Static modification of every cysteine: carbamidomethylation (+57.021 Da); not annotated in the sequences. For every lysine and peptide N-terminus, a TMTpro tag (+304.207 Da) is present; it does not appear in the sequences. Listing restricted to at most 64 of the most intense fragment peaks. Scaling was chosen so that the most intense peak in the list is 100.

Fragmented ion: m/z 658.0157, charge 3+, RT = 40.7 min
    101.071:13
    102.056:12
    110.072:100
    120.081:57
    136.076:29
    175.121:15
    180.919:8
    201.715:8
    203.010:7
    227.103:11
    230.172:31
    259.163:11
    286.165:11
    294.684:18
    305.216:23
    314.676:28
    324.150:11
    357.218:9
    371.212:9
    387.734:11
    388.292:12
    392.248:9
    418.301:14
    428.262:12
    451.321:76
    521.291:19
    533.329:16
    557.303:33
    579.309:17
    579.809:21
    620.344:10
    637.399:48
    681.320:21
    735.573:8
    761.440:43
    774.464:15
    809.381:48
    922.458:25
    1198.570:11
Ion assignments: 101.071 = immonium Q; 102.056 = immonium E; 110.072 = immonium H; 120.081 = immonium F; 305.216 = whole tag; 387.734 = y3^2; 392.248 = b1; 451.321 = y1; 521.291 = b2; 637.399 = y2; 681.320 = b3; 774.464 = y3; 809.381 = b4; 922.458 = b5; 1198.570 = b7
ID: SECQLFEHWK
Conf.: 0.99
Modified residues: only the fixed ones; Chemical formula: C77[13C]14H136N18[15N]4O24S; Measured neutral mass: 1971.025 Da; Order not fixed by the main ion series: F6-E7

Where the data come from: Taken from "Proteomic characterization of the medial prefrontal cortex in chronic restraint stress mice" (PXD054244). Sample source (organism): Mus musculus. Conditions of this sample: material: medial prefrontal cortex. Protease used: trypsin. Run on Orbitrap Fusion Lumos.